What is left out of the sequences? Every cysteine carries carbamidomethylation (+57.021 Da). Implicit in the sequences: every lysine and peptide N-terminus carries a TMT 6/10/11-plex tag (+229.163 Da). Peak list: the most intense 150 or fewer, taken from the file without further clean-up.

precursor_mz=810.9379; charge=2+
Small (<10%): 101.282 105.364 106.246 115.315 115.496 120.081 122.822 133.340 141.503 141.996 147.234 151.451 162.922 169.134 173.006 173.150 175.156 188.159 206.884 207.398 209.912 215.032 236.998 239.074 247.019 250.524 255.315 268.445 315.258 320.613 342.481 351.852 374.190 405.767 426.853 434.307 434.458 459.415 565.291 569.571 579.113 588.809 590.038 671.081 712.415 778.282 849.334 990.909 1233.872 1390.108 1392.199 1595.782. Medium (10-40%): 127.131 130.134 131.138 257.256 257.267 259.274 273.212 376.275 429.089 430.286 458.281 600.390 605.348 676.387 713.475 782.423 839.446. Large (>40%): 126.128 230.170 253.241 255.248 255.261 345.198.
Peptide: DIFAYFSGDK [secure, 98%]
Modifications: only the fixed ones
Molecular formula: C71[13C]8H115N13[15N]2O21
Precursor mass error: +0.7 ppm
Explained intensity: 38%
Backbone bonds with an ion: 6 of 9
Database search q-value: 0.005
Precursor neutral mass: 1619.861 Da
Peak assignments: 120.081 Imm-F, 126.128 tag reporter, 127.131 tag reporter, 130.134 tag reporter, 131.138 tag reporter, 230.170 cleaved tag, 345.198 b(1), 376.275 y(1), 430.286 a(2), 458.281 b(2), 605.348 b(3), 676.387 b(4), 782.423 y(5), 839.446 b(5)

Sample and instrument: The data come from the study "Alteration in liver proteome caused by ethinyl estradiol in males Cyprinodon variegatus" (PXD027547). Material from Cyprinodon variegatus was analysed. Sample conditions: run type: fraction series; material: liver; sex: male; TMT mix: 5 ethinyl estradiol 100 ng/L pools and 5 solvent control (DMSO) pools; time: 7 days exposure. Enzyme used for proteolysis: trypsin. MS instrument: LTQ Orbitrap Elite.